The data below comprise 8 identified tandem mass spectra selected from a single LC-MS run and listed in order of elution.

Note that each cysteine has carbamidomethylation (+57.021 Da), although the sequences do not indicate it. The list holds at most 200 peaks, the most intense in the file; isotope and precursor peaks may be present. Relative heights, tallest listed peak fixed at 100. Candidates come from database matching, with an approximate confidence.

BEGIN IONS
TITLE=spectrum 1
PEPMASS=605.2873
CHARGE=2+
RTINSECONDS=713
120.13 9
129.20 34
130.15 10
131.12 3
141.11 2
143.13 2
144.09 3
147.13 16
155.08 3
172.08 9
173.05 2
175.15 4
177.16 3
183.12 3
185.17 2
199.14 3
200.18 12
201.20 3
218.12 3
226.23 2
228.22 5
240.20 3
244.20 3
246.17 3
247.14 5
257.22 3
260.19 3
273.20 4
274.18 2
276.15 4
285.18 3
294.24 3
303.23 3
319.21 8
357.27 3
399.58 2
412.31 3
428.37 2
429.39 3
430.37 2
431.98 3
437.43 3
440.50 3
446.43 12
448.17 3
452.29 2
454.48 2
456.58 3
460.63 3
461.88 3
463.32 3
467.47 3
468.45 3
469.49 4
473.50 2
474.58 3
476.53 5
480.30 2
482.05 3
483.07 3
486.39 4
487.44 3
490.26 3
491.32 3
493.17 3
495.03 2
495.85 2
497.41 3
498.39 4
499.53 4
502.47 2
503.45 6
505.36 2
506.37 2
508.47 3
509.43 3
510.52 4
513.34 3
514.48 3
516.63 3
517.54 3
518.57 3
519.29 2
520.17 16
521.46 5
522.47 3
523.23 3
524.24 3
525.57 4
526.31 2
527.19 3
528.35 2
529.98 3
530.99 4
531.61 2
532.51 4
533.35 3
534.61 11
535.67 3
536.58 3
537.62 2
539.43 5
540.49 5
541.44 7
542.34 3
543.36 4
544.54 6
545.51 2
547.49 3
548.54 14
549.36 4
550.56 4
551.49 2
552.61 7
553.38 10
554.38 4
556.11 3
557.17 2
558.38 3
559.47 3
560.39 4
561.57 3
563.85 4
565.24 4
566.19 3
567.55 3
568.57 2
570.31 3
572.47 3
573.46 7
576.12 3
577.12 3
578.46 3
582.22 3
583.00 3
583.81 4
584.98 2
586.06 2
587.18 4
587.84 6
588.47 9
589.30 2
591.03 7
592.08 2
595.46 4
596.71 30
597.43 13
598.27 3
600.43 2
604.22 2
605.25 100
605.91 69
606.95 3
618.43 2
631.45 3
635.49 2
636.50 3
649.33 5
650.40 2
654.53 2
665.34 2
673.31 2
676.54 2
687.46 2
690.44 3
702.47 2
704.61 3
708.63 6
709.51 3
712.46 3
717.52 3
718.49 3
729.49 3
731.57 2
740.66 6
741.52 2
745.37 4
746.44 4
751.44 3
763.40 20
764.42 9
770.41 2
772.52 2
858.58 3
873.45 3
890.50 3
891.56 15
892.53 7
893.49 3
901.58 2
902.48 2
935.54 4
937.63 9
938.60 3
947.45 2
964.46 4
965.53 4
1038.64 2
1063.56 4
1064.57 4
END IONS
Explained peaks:
* 129.20 = y1-H2O
* 596.71 = precursor-H2O^2+
* 763.40 = y7
* 520.17 = y5
* 147.13 = y1
* 891.56 = y8
* 548.54 = y10^2+
* 446.43 = y8^2+
* 172.08 = b2
* 764.42 = y7 iso1
* 120.13 = immonium F
* 319.21 = b3
* 892.53 = y8 iso1
* 649.33 = y6
* 228.22 = y2-H2O
* 1063.56 = b10
* 964.46 = b9
* 745.37 = y7-H2O
* 155.08 = b2-NH3
* 463.32 = y4
* 690.44 = b6
* 303.23 = y3
* 873.45 = y8-H2O
* 285.18 = y3-H2O
* 246.17 = y2
* 144.09 = a2
* 650.40 = y6 iso1
* 947.45 = b9-NH3
* 673.31 = b6-NH3
Top hit: NGFKNEGCGVK
Conf.: secure, 99%
Calculated mass: 1208.5608 Da | Precursor neutral mass: 1208.560 Da | Order taken from the database: none

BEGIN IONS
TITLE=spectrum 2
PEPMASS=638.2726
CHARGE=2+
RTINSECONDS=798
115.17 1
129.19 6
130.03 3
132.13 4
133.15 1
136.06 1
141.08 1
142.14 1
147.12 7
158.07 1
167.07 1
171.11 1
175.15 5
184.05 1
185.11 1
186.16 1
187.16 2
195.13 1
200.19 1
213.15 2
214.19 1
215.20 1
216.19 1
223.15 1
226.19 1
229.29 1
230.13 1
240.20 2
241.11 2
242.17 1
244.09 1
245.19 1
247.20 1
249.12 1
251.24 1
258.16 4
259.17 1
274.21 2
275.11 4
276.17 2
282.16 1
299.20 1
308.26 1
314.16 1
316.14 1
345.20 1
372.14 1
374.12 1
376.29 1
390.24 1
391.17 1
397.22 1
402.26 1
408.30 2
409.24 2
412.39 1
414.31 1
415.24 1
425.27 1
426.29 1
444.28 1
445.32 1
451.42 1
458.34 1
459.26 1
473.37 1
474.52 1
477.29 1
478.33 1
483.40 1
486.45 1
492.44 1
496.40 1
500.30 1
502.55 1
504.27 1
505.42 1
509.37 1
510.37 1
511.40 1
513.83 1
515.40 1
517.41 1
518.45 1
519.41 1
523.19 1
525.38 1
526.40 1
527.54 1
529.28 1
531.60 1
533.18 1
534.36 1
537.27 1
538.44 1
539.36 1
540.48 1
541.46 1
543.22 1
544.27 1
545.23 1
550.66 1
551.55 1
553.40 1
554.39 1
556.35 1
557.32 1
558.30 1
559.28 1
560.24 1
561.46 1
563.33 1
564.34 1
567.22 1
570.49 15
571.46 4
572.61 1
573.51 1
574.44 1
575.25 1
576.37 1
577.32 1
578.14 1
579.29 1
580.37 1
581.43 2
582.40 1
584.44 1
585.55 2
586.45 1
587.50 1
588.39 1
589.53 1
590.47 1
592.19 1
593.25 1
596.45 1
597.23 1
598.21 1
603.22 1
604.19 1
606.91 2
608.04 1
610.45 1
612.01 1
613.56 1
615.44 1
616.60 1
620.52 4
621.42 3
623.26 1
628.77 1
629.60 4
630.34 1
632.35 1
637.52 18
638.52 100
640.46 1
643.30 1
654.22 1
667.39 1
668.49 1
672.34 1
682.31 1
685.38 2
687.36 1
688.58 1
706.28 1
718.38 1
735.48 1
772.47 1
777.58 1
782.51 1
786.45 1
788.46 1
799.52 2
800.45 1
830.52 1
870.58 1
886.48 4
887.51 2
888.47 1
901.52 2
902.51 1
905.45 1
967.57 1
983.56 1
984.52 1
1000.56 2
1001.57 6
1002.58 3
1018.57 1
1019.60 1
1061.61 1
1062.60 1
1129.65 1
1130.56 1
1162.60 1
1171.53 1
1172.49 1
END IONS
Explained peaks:
* 570.49 = y5
* 1001.57 = y9
* 175.15 = y1
* 258.16 = b2-NH3
* 886.48 = y8
* 629.60 = precursor-H2O^2+
* 571.46 = y5 iso1
* 275.11 = b2
* 1002.58 = y9 iso1
* 799.52 = y7
* 887.51 = y8 iso1
* 685.38 = y6
* 274.21 = y2
* 581.43 = y10^2+
* 402.26 = y3
* 553.40 = y5-NH3
* 390.24 = b3
* 473.37 = y4
* 800.45 = y7 iso1
* 372.14 = b3-H2O
* 477.29 = b4
* 706.28 = b6
* 667.39 = y6-H2O
* 983.56 = y9-H2O
Top hit: NCDSNDPAQVR
Conf.: secure, 99%
Calculated mass: 1274.5310 Da | Precursor neutral mass: 1274.531 Da | Order taken from the database: none

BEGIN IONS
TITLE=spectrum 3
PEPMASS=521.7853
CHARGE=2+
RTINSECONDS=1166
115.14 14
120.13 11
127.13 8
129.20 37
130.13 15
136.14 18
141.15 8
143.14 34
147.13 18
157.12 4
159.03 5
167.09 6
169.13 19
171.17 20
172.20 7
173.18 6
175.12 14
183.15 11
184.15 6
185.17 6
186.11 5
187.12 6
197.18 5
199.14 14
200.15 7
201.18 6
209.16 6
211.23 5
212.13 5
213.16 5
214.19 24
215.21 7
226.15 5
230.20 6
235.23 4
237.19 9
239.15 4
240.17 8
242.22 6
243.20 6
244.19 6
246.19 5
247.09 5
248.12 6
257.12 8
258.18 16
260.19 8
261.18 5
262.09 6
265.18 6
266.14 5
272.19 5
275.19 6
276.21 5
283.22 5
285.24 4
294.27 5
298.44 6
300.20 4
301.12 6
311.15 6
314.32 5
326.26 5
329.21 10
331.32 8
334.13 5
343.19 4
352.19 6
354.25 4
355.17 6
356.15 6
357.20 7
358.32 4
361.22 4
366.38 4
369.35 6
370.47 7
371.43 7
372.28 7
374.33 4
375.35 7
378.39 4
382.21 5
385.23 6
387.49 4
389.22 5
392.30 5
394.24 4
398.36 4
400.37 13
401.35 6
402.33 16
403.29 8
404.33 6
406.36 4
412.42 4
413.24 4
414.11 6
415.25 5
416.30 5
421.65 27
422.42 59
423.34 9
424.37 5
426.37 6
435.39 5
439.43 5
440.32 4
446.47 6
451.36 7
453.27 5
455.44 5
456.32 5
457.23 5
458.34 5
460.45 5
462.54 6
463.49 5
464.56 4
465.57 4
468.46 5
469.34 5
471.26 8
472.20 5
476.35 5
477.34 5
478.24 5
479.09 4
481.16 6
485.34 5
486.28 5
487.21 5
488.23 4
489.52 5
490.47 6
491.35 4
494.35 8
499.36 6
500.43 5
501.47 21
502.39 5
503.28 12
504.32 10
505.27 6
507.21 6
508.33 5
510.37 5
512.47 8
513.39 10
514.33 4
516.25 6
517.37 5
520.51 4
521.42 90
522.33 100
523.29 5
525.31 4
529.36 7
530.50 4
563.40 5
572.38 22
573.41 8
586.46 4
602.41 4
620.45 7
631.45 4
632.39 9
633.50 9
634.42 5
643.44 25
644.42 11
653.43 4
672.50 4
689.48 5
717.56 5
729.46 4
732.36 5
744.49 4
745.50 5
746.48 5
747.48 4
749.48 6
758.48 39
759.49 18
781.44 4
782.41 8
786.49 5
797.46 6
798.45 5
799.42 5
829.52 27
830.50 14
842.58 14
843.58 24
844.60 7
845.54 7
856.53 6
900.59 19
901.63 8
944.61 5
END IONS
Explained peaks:
* 758.48 = y8
* 143.14 = b2
* 829.52 = y9
* 643.44 = y7
* 214.19 = b3
* 572.38 = y6
* 501.47 = y5
* 900.59 = y10
* 759.49 = y8 iso1
* 402.33 = y4
* 830.50 = y9 iso1
* 115.14 = a2
* 175.12 = y1
* 644.42 = y7 iso1
* 331.32 = y3
* 471.26 = b6
* 901.63 = y10 iso1
* 573.41 = y6 iso1
* 382.21 = b5-H2O
* 502.39 = y5 iso1
* 453.27 = b6-H2O
* 157.12 = y1-H2O
* 285.24 = b4
Top hit: AAAADAAVAGVR
Conf.: secure, 99%
Calculated mass: 1041.5567 Da | Precursor neutral mass: 1041.556 Da | Order taken from the database: G10-V11

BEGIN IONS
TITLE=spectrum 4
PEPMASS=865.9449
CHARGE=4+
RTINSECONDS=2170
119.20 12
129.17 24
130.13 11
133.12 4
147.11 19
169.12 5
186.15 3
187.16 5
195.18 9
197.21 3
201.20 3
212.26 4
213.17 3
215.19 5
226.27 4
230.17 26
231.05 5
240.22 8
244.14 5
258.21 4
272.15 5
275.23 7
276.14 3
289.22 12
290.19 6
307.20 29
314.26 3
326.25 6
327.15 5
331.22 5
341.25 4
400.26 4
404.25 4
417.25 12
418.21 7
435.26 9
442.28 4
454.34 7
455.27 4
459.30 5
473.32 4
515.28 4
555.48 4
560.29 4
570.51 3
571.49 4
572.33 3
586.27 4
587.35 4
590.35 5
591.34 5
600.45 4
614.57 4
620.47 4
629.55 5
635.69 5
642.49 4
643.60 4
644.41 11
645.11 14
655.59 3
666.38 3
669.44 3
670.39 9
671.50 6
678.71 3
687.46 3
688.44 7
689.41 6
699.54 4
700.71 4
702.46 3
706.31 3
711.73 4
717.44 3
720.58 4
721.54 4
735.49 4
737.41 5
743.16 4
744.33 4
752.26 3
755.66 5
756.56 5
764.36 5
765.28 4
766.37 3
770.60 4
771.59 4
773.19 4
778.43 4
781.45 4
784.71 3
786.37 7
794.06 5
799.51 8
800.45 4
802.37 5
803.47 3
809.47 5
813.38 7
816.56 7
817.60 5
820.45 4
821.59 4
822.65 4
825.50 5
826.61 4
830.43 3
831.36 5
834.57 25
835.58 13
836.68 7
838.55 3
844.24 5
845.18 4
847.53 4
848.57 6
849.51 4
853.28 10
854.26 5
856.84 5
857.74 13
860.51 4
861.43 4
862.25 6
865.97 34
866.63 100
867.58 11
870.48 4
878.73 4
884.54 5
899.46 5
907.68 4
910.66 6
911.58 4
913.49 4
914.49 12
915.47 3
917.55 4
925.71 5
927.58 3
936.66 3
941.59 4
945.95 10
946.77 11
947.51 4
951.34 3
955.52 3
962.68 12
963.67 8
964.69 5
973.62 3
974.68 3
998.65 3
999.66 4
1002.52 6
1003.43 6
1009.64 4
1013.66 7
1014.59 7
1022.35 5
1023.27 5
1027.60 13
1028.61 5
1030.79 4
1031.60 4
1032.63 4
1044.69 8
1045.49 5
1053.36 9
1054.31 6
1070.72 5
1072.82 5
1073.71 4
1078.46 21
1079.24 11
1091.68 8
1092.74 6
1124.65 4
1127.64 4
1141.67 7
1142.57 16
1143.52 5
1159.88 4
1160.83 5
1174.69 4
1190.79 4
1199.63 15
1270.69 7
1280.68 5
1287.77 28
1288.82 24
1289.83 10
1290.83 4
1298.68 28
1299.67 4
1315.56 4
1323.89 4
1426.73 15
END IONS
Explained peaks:
* 1287.77 = y11
* 230.17 = b2
* 834.57 = y7
* 129.17 = y1-H2O
* 1288.82 = y11 iso1
* 147.11 = y1
* 1142.57 = b11
* 835.58 = y7 iso1
* 962.68 = y8
* 644.41 = y11^2+
* 945.95 = y17^2+
* 1053.36 = y19^2+
* 963.67 = y8 iso1
* 1091.68 = y9
* 275.23 = y2
* 910.66 = y16^2+
* 1002.52 = y18^2+
* 1092.74 = y9 iso1
* 459.30 = b5
* 737.41 = y6
* 1143.52 = b11 iso1
* 331.22 = b3
* 590.35 = y5
* 1124.65 = b11-H2O
* 1190.79 = y10
* 404.25 = y3
* 258.21 = y2-NH3
* 913.49 = b9
* 442.28 = b5-NH3
Top hit: TQTGANDKPTKDVTIADCGSLPVEKPFSVEKK
Conf.: secure, 99%
Calculated mass: 3459.7555 Da | Precursor neutral mass: 3459.750 Da | Order taken from the database: T1-Q2, G4-A5, N6-P9, T10-K11, D12-V13, D17-L21, S28-V29

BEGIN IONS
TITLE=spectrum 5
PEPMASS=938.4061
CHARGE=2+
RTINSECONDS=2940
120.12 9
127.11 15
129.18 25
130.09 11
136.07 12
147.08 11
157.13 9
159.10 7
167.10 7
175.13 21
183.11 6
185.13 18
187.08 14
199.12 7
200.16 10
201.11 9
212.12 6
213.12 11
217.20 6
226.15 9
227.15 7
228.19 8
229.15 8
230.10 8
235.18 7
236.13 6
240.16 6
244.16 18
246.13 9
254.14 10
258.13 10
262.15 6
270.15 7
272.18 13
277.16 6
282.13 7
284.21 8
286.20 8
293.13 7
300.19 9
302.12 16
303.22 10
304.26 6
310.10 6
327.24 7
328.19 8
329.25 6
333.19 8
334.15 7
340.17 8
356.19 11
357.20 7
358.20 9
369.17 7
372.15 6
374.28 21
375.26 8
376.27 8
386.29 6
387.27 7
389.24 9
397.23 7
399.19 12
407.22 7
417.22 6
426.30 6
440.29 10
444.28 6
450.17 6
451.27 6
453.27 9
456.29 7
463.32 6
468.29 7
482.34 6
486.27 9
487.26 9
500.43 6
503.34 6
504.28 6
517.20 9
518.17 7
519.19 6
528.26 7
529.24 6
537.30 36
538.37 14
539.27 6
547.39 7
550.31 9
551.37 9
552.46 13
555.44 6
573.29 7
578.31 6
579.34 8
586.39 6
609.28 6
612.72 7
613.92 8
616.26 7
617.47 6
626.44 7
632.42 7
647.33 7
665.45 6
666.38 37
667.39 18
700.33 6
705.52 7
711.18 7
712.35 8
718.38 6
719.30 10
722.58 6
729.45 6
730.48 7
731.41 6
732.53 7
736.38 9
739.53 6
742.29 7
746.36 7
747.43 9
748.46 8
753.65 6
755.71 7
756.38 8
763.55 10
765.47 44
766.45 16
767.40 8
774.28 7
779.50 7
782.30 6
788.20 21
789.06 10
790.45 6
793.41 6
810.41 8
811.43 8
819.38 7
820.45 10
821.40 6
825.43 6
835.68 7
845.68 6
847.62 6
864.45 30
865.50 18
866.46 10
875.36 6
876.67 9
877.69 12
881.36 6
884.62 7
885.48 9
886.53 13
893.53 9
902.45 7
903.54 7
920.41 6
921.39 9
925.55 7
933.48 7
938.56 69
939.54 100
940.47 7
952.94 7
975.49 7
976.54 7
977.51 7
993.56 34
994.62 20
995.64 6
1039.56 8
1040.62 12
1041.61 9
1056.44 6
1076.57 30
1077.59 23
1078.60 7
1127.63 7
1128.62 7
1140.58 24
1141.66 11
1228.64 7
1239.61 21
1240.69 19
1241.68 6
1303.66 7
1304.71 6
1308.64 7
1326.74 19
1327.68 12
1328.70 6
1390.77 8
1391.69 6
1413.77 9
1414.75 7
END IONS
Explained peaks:
* 765.47 = y6
* 666.38 = y5
* 537.30 = y4
* 993.56 = y8
* 864.45 = y7
* 1140.58 = y9
* 374.28 = y3
* 175.13 = y1
* 788.20 = y13^2+
* 994.62 = y8 iso1
* 865.50 = y7 iso1
* 667.39 = y5 iso1
* 302.12 = b3
* 766.45 = y6 iso1
* 187.08 = b2
* 538.37 = y4 iso1
* 399.19 = b4
* 136.07 = immonium Y
* 1141.66 = y9 iso1
* 303.22 = y2
* 486.27 = b5
* 736.38 = b7
* 747.43 = y6-H2O
* 157.13 = y1-H2O
* 1390.77 = y11
* 286.20 = y2-NH3
* 375.26 = y3 iso1
* 1303.66 = y10
* 159.10 = a2
* 573.29 = b6
* 1391.69 = y11 iso1
* 1304.71 = y10 iso1
Top hit: ADDPSSYM[Oxidation]EVVEYAQR
Conf.: secure, 99%
Calculated mass: 1874.7993 Da | Precursor neutral mass: 1874.798 Da | Order taken from the database: A1-D2

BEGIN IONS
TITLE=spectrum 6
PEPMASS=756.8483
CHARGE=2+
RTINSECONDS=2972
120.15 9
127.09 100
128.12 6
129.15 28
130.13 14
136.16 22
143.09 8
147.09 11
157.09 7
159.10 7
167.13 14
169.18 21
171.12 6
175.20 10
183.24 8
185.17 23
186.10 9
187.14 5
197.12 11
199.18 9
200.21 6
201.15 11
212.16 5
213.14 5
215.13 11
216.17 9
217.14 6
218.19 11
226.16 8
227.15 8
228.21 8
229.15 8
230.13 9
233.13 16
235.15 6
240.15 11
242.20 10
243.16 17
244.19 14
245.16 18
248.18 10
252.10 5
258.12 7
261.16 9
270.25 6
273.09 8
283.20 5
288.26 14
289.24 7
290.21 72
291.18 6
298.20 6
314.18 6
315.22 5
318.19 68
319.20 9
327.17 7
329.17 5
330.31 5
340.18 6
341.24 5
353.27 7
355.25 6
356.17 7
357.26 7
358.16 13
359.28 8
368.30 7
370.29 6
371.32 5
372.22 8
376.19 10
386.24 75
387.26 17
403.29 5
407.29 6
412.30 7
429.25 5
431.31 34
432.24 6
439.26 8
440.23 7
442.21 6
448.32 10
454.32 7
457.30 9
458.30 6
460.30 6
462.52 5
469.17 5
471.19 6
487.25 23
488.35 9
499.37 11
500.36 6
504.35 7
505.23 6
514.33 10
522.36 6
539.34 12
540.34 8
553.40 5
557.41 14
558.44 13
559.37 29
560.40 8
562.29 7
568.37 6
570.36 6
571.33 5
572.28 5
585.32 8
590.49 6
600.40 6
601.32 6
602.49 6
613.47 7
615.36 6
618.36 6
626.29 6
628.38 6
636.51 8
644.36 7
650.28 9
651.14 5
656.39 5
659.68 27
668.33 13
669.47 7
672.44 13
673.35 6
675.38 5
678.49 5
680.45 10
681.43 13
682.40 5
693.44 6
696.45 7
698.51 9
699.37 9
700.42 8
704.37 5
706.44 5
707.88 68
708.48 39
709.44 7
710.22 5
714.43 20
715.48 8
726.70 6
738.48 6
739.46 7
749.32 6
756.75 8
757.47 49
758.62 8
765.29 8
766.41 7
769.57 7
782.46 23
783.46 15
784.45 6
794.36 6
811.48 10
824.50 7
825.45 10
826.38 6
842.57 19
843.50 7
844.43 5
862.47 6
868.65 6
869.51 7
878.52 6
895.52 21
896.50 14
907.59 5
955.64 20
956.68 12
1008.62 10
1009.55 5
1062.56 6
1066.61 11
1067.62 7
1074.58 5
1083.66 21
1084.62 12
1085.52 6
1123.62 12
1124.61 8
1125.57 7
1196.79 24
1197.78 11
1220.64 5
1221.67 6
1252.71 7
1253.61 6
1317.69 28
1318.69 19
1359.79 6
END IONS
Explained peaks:
* 129.15 = y1-H2O
* 782.46 = y6
* 487.25 = b4-H2O
* 136.16 = immonium Y
* 895.52 = y7
* 243.16 = b2-H2O
* 233.13 = a2
* 783.46 = y6 iso1
* 896.50 = y7 iso1
* 668.33 = y5
* 358.16 = y3-H2O
* 539.34 = y4
* 1123.62 = y9
* 147.09 = y1
* 376.19 = y3
* 448.32 = y7^2+
* 248.18 = y2
* 1008.62 = y8
* 230.13 = y2-H2O
* 488.35 = b4-H2O iso1
* 650.28 = y5-H2O
* 261.16 = b2
* 1124.61 = y9 iso1
* 372.22 = b3-H2O
* 669.47 = y5 iso1
* 1009.55 = y8 iso1
Top hit: EMEDLLNEYQTK
Conf.: probable, 90%
Calculated mass: 1511.6814 Da | Precursor neutral mass: 1511.682 Da | Order taken from the database: E1-M2

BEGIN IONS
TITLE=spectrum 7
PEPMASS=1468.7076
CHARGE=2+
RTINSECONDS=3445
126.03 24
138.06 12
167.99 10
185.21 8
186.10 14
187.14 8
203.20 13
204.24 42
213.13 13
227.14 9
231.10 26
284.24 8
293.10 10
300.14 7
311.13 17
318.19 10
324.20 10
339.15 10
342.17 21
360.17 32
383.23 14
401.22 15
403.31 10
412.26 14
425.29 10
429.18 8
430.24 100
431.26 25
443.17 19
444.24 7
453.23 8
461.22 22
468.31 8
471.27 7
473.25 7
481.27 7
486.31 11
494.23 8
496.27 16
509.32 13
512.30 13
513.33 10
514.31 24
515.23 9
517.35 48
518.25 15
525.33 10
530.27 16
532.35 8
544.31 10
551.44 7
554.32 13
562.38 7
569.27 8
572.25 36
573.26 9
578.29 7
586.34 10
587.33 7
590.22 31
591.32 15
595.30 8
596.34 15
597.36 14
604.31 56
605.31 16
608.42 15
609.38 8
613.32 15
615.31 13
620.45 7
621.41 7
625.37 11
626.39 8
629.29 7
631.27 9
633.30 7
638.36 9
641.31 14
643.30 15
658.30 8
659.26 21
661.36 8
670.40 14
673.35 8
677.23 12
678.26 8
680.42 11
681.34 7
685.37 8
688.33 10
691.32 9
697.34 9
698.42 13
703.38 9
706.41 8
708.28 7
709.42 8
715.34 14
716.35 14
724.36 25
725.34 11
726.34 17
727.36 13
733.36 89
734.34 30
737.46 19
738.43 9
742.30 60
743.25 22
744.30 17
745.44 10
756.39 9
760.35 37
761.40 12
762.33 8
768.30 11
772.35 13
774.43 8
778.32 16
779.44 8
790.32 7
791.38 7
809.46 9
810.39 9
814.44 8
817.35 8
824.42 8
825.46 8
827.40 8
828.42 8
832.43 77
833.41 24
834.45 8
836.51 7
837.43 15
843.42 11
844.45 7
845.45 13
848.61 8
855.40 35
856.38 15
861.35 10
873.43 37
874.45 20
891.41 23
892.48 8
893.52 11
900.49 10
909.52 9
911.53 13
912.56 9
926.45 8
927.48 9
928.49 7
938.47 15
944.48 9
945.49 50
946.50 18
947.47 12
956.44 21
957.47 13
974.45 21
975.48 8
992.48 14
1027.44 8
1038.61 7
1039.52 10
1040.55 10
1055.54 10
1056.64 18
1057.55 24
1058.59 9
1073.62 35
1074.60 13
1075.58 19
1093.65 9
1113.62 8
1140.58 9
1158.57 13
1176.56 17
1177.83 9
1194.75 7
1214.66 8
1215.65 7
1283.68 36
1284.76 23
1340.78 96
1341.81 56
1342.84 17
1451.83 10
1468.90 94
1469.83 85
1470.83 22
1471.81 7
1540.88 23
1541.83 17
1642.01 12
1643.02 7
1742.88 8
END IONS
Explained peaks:
* 430.24 = y4
* 1340.78 = y13
* 733.36 = y7
* 832.43 = y8
* 1341.81 = y13 iso1
* 604.31 = y6
* 945.49 = y9
* 517.35 = y5
* 204.24 = y2
* 760.35 = b7-H2O
* 873.43 = b8-H2O
* 572.25 = b5-H2O
* 1283.68 = y12
* 1073.62 = y10
* 360.17 = b3
* 590.22 = b5
* 734.34 = y7 iso1
* 231.10 = b2
* 431.26 = y4 iso1
* 833.41 = y8 iso1
* 1540.88 = y15
* 1284.76 = y12 iso1
* 891.41 = b8
* 461.22 = b4
* 342.17 = b3-H2O
* 659.26 = b6-H2O
* 974.45 = b9-H2O
* 874.45 = b8-H2O iso1
* 1075.58 = b10-H2O
* 443.17 = b4-H2O
* 946.50 = y9 iso1
* 1176.56 = b11-H2O
* 1541.83 = y15 iso1
* 778.32 = b7
* 605.31 = y6 iso1
* 518.25 = y5 iso1
* 591.32 = b5 iso1
* 715.34 = y7-H2O
* 412.26 = y4-H2O
* 992.48 = b9
* 203.20 = a2
* 1074.60 = y10 iso1
* 213.13 = b2-H2O
* 677.23 = b6
* 761.40 = b7-H2O iso1
* 1055.54 = y10-H2O
* 586.34 = y6-H2O
* 927.48 = y9-H2O
* 573.26 = b5-H2O iso1
* 1093.65 = b10
* 975.48 = b9-H2O iso1
* 892.48 = b8 iso1
* 779.44 = b7 iso1
* 814.44 = y8-H2O
* 1742.88 = y17
* 562.38 = a5
* 444.24 = b4-H2O iso1
Top hit: TEETESTITTTTTAEGPIQIVESSPEGK
Conf.: secure, 99%
Calculated mass: 2935.4034 Da | Precursor neutral mass: 2935.401 Da | Order taken from the database: T1-E2, A14-E15, P17-I18, P25-E26, G27-K28

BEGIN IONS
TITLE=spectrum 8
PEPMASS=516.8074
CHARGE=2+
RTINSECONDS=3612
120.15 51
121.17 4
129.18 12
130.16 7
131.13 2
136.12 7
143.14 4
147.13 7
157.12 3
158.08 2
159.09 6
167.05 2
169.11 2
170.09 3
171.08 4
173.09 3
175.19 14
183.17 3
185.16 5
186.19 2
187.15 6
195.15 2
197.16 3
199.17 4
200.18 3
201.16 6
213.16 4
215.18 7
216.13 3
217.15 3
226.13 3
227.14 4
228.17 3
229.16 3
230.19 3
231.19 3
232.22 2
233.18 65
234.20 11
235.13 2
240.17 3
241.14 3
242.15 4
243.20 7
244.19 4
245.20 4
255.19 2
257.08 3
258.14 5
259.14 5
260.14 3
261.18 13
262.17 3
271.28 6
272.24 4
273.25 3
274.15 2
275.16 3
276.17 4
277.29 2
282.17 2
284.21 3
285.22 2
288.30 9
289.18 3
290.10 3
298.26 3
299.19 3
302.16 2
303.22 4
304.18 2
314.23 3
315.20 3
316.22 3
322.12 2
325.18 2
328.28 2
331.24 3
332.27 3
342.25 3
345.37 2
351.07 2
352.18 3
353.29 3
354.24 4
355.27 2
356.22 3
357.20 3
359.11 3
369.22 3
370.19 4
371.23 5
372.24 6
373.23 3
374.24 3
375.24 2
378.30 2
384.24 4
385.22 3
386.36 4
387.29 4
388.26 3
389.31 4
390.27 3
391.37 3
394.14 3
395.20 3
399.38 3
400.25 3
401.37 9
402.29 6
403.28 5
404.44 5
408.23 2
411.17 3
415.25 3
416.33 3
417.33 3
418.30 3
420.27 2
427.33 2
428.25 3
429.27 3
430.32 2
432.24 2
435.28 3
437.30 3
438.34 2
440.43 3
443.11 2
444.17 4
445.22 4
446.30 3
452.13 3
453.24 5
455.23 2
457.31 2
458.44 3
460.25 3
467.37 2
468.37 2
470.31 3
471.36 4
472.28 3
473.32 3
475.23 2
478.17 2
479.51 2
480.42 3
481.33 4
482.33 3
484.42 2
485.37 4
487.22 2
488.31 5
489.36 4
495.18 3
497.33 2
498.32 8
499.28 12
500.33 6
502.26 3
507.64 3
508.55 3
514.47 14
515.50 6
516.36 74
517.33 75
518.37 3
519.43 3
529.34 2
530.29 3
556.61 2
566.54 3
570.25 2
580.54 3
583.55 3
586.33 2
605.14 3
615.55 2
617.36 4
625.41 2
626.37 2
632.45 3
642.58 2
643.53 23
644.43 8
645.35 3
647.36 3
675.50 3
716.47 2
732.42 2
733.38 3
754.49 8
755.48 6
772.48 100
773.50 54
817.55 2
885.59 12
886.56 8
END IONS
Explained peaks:
* 772.48 = y6
* 233.18 = a2
* 773.50 = y6 iso1
* 643.53 = y5
* 514.47 = y4
* 175.19 = y1
* 261.18 = b2
* 885.59 = y7
* 401.37 = y3
* 288.30 = y2
* 754.49 = y6-H2O
* 644.43 = y5 iso1
* 886.56 = y7 iso1
* 243.20 = b2-H2O
* 372.24 = b3-H2O
* 515.50 = y4 iso1
* 632.45 = b5
Top hit: FIEELLLR
Conf.: secure, 99%
Calculated mass: 1031.6015 Da | Precursor neutral mass: 1031.600 Da | Order taken from the database: none

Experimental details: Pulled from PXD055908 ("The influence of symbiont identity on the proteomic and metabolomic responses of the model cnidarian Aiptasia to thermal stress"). The biological source of the sample is Exaiptasia diaphana. Sample details: material: host tissue fraction (symbionts removed). Enzymatic digestion was performed using trypsin. The fragmentation method was HCD, and the measurements were made on Orbitrap Fusion Lumos. Fragment m/z values are accurate only to about 0.5.